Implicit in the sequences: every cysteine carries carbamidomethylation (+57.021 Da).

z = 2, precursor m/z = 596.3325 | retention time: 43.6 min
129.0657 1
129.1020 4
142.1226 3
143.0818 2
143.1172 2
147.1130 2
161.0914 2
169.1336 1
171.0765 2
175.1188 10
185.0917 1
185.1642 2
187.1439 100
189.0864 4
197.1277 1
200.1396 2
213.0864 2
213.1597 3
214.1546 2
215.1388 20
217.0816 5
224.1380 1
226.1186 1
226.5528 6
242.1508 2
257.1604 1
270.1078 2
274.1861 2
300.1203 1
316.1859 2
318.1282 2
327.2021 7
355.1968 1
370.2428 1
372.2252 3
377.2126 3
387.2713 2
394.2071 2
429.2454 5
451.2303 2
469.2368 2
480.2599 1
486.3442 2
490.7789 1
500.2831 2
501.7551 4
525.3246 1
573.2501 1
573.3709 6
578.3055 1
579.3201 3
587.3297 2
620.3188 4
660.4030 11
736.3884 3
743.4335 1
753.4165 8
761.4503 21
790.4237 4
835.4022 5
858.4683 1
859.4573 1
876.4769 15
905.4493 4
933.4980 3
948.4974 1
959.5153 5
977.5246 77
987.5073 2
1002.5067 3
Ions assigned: 175.1188 y1+ +R | 274.1861 y2+ +V | 387.2713 y3+ +I | 486.3442 y4+ +V | 573.3709 y5+ +S | 660.4030 y6+ +S | 761.4503 y7+ +T | 876.4769 y8+ +D | 977.5246 y9+ +T | 215.1388 b2+ +TI | 316.1859 b3+ +T | 257.1604 y2-NH3+ | 370.2428 y3-NH3+ | 743.4335 y7-H2O+ | 372.2252 y7-H2O++ | 858.4683 y8-H2O+ | 859.4573 y8-NH3+ | 959.5153 y9-H2O+ | 480.2599 y9-H2O++ | 197.1277 b2-H2O+ | 187.1439 a2+ | 587.3297 precursor-H2O++ | 161.0914 internal-TS-CO | 171.0765 internal-TS-H2O | 185.1642 internal-VI-CO | 189.0864 internal-TS | 213.1597 internal-VI | 217.0816 internal-TD | 300.1203 internal-TDT-H2O | 318.1282 internal-TDT
Best hit: TITDTSSVIVR
Probability: 99%
Modifications: none | Monoisotopic mass: 1190.6507 Da | Mass error: -0.2 ppm | Explained intensity: 75% | Protein: Hydrogenase, Fe-only (Ferpe_0862, H9UBT3) | Measured neutral mass: 1190.650 Da | Residues whose order the peaks leave open: T1-I2

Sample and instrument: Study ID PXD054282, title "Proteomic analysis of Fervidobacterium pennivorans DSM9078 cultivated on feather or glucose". The sample originates from Fervidobacterium pennivorans DSM 9078. The sample: strain: DSM 9078; genome: CP003260. The protein sample was treated with trypsin for digestion. The mass spectrometer was Orbitrap Exploris 480.